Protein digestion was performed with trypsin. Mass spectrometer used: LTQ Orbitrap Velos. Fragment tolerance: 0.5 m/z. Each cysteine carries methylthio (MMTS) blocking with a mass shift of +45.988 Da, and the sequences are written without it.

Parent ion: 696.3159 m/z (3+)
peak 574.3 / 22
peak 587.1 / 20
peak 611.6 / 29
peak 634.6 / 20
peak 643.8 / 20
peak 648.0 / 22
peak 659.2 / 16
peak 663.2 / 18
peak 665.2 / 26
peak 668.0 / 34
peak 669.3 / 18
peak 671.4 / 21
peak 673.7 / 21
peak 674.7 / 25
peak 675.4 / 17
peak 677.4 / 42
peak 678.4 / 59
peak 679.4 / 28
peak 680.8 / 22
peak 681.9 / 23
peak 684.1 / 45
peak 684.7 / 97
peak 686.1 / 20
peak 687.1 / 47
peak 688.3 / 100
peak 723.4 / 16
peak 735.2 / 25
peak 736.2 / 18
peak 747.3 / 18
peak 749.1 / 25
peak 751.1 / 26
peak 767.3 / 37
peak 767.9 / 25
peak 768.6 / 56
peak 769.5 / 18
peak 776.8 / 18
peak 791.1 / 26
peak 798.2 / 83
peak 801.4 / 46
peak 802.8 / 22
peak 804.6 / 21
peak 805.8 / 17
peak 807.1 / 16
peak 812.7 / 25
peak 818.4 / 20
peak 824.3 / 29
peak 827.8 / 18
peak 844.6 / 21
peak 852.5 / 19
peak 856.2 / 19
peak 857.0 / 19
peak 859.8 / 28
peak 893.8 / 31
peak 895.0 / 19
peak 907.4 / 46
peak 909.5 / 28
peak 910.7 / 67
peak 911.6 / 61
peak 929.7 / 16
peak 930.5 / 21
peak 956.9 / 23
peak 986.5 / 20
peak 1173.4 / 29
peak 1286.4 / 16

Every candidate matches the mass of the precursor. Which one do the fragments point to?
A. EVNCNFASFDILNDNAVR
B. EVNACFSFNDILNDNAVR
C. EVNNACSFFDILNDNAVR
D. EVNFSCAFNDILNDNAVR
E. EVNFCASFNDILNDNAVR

A fits best.

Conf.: 99%
Matched peaks: y5 = 574.3; y6 +N = 688.3; y7 +L = 801.4; y12²⁺ = 668.0; y14²⁺ +NF = 798.2; b7 = 824.3; b10 +SFD = 1173.4; b10²⁺ = 587.1; b11 +I = 1286.4; b11²⁺ = 643.8; b16²⁺ = 907.4; b17²⁺ +V = 956.9; b6-H2O = 735.2